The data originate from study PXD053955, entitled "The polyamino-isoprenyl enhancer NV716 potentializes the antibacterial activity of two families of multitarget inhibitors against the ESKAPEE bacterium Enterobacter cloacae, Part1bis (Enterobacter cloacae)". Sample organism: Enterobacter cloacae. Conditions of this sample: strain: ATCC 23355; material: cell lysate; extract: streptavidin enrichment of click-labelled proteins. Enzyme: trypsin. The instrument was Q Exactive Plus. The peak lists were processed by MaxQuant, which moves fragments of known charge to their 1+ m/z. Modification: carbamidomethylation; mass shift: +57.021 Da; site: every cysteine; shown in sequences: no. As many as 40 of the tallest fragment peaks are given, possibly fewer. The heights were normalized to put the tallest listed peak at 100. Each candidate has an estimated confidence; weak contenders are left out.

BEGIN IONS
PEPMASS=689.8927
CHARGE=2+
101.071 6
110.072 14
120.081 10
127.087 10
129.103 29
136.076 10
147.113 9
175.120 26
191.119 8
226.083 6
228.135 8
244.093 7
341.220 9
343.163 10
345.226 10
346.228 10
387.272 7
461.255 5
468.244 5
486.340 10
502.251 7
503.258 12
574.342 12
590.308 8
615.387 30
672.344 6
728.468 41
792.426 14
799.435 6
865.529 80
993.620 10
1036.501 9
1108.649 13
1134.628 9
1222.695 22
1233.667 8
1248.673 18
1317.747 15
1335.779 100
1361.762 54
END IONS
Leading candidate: INDK[Carbamyl]HIEVIVR (prob. 0.55); alternatively [Carbamyl]-INDKHIEVIVR (prob. 0.30)
Protein: DNA-directed RNA polymerase subunit beta' (rpoC, A0A7H8UAG5); Location: 1248-1258; Organism: Enterobacter cloacae; Measured neutral mass: 1377.771 Da
Annotated peaks under the best match:
mz,ion
110.072,imm H
175.120,y1
228.135,b2
343.163,b3
387.272,y3
486.340,y4
615.387,y5
728.468,y6
865.529,y7
1134.628,y9-NH3
1248.673,y10-NH3